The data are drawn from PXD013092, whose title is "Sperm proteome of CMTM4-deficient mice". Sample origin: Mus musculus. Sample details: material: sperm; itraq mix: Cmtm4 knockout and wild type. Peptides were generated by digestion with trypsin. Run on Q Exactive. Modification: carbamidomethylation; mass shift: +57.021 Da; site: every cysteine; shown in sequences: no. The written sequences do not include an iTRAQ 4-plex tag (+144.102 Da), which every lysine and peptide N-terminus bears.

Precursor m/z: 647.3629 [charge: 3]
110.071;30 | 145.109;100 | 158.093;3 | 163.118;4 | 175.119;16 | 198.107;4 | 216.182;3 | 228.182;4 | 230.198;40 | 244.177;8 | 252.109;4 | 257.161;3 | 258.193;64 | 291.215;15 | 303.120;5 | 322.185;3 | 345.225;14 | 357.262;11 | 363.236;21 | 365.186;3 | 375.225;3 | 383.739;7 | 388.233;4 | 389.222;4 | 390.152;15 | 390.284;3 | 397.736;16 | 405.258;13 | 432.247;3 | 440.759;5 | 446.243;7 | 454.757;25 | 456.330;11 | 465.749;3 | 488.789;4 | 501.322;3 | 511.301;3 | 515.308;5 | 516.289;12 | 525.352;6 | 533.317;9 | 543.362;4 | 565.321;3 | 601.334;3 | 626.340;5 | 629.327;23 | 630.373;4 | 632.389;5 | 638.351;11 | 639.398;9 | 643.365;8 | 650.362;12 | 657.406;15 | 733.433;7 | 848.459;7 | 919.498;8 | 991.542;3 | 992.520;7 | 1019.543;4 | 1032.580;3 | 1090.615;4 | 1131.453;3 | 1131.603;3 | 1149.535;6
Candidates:
#1 VIVSNHNLADTVQNK, 0.99
Monoisotopic mass: 1939.0731 Da
Intensity explained: 51%
Backbone bonds with an ion: 14 of 14
Protein: A-kinase anchor protein 3 (Akap3, O88987)
Species: Mus musculus
Residues the ladder does not order: none
Peak identities:
immonium H: 110.07
intact tag: 145.11
a1: 216.18
b1: 244.18
y1: 291.22
b2: 357.26
y2-NH3: 388.23
b6-NH3++: 389.22
b6++: 397.74
y2: 405.26
b7-NH3++: 446.24
b7++: 454.76
b3: 456.33
b8++: 511.30
y3-H2O: 515.31
y3-NH3: 516.29
b4-H2O: 525.35
y3: 533.32
b4: 543.36
y4: 632.39
b5-H2O: 639.40
b5: 657.41
y5: 733.43
y6: 848.46
y7: 919.50
y8: 1032.58